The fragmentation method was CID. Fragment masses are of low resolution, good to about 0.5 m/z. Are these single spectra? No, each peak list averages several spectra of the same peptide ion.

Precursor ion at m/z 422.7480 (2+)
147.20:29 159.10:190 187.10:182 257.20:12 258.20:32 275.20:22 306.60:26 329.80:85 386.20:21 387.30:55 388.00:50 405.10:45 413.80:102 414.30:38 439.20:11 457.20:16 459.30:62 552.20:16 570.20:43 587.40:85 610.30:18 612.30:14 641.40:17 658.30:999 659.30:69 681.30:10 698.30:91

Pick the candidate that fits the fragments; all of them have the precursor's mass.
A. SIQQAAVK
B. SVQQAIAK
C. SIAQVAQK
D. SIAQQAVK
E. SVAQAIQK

SVAQAIQK, listed as E. Matching the b and y ions to the spectrum gives 5 for A, 5 for B, 4 for C, 2 for D and 13 for E.

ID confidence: near certain
Explained peaks: 147.20 y1, 159.10 a2, 187.10 b2, 275.20 y2, 329.80 y6²⁺, 386.20 b4, 413.80 precursor-H2O²⁺, 439.20 b5-H2O, 457.20 b5, 459.30 y4, 587.40 y5, 658.30 y6, 659.30 y6 iso1, 698.30 b7